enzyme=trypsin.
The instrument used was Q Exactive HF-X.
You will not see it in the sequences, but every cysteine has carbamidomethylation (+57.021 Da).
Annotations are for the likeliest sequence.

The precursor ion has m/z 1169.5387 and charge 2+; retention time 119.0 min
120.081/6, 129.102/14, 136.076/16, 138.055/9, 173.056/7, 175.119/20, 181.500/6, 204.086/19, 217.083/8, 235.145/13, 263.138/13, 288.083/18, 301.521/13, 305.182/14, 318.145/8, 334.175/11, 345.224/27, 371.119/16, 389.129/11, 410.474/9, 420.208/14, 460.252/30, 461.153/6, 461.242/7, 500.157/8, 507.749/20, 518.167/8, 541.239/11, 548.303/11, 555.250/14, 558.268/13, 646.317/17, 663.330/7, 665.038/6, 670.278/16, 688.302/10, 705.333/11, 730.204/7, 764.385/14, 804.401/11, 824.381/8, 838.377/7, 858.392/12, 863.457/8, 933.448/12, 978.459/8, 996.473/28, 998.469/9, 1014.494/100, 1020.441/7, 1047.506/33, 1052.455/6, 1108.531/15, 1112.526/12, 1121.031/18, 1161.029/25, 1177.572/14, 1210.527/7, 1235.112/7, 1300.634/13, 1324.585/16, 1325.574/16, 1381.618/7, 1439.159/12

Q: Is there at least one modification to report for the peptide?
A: No, none.

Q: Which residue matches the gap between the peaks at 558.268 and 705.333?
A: Gap: 147.065 | Match: phenylalanine (F) | Residue mass: 147.068

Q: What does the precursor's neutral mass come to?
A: 2337.063 Da, found by subtracting 1.00728 from the m/z and multiplying the difference by 2.

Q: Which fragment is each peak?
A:
- y1, 175.119
- y3, 345.224
- y4, 460.252
- y6, 646.317
- y9, 1014.494
- y20^2, 1112.526
- b6, 558.268
- b7, 705.333
- b8, 804.401
- b9, 933.448
- b12, 1324.585
- y9-H2O, 996.473
- b6-NH3, 541.239
- b7-NH3, 688.302
- b15-NH3^2, 838.377
- precursor-NH3^2, 1161.029
- int(PRDAD), 555.250
- int(PRDADD), 670.278
- immonium F, 120.081

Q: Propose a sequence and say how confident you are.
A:
- NPAGFAFVEFEDPRDADDAVR, 99%

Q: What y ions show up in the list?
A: y1, y3, y4, y6, y9 and y20.

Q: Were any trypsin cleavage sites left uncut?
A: 1, located after R14.

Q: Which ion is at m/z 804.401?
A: m/z 804.401 is b8: the first 8 residues (NPAGFAFV), charge 1+.

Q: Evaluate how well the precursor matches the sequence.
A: The expected m/z is 1169.5404, making the error -1.4 ppm.